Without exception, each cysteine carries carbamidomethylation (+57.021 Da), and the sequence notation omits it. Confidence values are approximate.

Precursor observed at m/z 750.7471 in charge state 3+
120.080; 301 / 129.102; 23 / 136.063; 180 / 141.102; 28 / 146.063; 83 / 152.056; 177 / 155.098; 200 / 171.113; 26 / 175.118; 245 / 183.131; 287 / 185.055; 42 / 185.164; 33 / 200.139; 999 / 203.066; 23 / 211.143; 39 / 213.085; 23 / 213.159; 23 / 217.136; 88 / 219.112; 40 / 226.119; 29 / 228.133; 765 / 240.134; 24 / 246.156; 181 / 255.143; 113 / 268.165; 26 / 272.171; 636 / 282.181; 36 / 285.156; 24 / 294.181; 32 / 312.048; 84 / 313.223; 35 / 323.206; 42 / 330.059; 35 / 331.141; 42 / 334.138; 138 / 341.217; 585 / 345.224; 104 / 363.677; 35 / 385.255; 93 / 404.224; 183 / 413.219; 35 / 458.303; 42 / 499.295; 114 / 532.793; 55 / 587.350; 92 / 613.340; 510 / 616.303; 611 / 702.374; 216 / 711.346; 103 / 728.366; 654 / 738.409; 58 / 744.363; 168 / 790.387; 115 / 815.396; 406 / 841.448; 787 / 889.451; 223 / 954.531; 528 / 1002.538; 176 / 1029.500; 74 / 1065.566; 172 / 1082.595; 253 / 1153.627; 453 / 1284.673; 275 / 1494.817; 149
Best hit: NILVGTTGPIMAQLLDNNLPR (prob. 0.99)
Formula: C98H168N28O30S
Calculated monoisotopic mass: 2249.2202 Da
Matched intensity: 63%
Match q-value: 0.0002
From protein: Ubiquitin-associated protein 1 (UBAP1, Q9NZ09)
Position in protein: 182-202
Neutral mass: 2249.219 Da
Stretches of unproven order: N1-I2, V4-G8, P9-I10
Annotation: [(175.12, "y1"), (272.17, "y2"), (385.26, "y3"), (499.30, "y4"), (613.34, "y5"), (728.37, "y6"), (841.45, "y7"), (954.53, "y8"), (1082.60, "y9"), (1153.63, "y10"), (1284.67, "y11"), (1494.82, "y13"), (228.13, "b2"), (341.22, "b3"), (255.14, "y2-NH3"), (711.35, "y6-NH3"), (1065.57, "y9-NH3"), (532.79, "y9-H2O^2+"), (323.21, "b3-H2O"), (738.41, "b8-H2O"), (200.14, "a2"), (313.22, "a3"), (185.16, "internal LV-CO"), (211.14, "internal PI"), (213.16, "internal LV"), (268.17, "internal GPI"), (331.14, "internal MAQ"), (413.22, "internal PIMA")]
Likely co-fragmented peptide: M(ox)LIAMVDVIFADVAQPDQTR, charge 3, m/z 750.38; its peaks: y3 404.22, y5 616.30, y6 744.36, y7 815.40, b8 889.45, b9 1002.54

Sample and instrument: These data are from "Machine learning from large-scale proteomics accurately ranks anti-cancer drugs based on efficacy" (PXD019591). The biological material was derived from Homo sapiens. Experimental condition: material: cancer cell line. Peptides were generated by digestion with trypsin. Measured on Q Exactive Plus.